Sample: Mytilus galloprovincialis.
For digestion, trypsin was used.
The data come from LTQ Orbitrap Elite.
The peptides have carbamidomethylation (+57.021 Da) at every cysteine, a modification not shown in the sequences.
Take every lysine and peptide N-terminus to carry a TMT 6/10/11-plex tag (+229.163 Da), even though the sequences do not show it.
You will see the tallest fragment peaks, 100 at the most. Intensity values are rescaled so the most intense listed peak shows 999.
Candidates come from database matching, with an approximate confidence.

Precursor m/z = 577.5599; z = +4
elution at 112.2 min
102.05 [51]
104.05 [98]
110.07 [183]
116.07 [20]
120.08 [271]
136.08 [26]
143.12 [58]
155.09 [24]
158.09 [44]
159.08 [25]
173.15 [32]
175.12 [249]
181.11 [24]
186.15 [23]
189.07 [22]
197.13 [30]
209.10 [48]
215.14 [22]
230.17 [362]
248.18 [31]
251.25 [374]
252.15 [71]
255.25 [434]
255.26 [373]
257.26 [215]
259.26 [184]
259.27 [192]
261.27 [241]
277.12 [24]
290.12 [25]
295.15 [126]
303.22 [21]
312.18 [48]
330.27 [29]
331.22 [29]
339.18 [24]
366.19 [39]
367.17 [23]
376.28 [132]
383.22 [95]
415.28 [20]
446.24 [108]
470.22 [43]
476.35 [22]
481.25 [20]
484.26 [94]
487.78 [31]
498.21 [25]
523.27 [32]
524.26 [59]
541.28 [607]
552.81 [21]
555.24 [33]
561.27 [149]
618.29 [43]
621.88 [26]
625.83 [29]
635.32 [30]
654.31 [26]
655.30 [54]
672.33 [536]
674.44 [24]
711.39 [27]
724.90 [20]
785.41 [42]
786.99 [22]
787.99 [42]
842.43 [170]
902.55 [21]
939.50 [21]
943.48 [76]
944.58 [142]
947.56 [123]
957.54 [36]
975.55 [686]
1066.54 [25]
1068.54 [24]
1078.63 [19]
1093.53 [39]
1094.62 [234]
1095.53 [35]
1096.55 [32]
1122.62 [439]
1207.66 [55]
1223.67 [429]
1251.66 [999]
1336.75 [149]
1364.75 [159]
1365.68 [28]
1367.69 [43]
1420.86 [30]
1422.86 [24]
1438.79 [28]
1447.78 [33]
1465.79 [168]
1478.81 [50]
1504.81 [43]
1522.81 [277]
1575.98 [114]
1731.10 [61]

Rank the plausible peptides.
1) TN[Deamidated]DGKFEITGIMGTAHR - 0.99

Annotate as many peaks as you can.
1251.66 is b7 | 975.55 is b5 | 541.28 is y5 | 672.33 is y6 | 1122.62 is b6 | 1223.67 is a7 | 230.17 is intact tag | 1522.81 is b10 | 120.08 is imm(F) | 175.12 is y1 | 1094.62 is a6 | 110.07 is imm(H) | 842.43 is y8 | 1465.79 is b9 | 1364.75 is b8 | 1336.75 is a8 | 561.27 is b3 | 295.15 is y2-NH3 | 947.56 is a5 | 446.24 is b2 | 104.05 is imm(M) | 383.22 is y3 | 484.26 is y4 | 943.48 is y9 | 524.26 is y5-NH3 | 655.30 is y6-NH3 | 102.05 is imm(E) | 312.18 is y2 | 209.10 is int AH | 158.09 is y1-NH3 | 618.29 is b4 | 1504.81 is b10-H2O | 785.41 is y7 | 366.19 is y3-NH3 | 957.54 is b5-H2O | 1447.78 is b9-H2O | 523.27 is y5-H2O | 197.13 is int IT-H2O | 331.22 is b1 | 654.31 is y6-H2O | 290.12 is int MGT | 159.08 is int TG | 277.12 is int FE | 181.11 is int AH-CO | 367.17 is int GTAH | 215.14 is int IT | 189.07 is int MG | 552.81 is b6-H2O²⁺ | 303.22 is a1 | 415.28 is int GK

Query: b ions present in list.
b1, b2, b3, b4, b5, b6, b7, b8, b9 and b10.

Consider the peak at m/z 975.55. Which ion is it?
The identity of the m/z 975.55 peak is b5: the first 5 residues (TNDGK), charge 1+.

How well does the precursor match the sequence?
Since the calculated m/z is 577.5596, the error works out to +0.4 ppm.

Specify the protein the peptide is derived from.
Uncharacterized protein (AM593_03273, A0A3R5Q337), residues 185 to 201 (other genes whose proteins hold it: 1).